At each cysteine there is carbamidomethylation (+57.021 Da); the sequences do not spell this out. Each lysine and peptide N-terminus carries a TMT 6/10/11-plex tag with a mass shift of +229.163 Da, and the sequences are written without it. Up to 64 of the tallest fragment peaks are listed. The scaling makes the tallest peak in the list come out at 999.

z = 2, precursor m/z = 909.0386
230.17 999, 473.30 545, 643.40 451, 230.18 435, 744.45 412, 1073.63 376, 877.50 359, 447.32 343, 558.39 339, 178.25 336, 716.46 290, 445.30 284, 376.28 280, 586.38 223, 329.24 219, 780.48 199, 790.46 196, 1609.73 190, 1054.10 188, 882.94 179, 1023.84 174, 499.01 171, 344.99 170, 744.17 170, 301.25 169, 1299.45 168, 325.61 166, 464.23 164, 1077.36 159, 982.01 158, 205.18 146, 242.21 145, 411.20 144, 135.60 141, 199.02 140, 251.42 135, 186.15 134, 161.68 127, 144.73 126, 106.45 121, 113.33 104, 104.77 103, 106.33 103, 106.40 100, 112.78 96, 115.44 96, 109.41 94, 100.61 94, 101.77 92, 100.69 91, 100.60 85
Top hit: VGSIGTPVSNTQAK (99%)
PTMs: only the fixed ones | Theoretical neutral mass: 1816.0460 Da | Error: +9.2 ppm | Share of listed intensity explained: 50% | Protein: AMP-dependent synthetase and ligase (Dhaf_3638, B8FQW8) | Precursor neutral mass: 1816.063 Da | Order taken from the database: G2-S3, P7-V8, N10-Q12
Peak labels: 230.17 cleaved tag, 301.25 a1+, 329.24 b1+, 376.28 y1+, 445.30 a3+, 447.32 y2+, 473.30 b3+, 558.39 a4+, 586.38 b4+, 643.40 b5+, 716.46 a6+, 744.45 b6+, 790.46 y5+, 877.50 y6+, 1073.63 y8+

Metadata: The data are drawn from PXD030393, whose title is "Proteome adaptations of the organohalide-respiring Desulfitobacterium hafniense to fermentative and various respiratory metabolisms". Material from Desulfitobacterium hafniense DCB-2 was analysed. Proteins were cut into peptides with trypsin. The peptide ions were fragmented by HCD; the mass spectrometer was Orbitrap Fusion Lumos.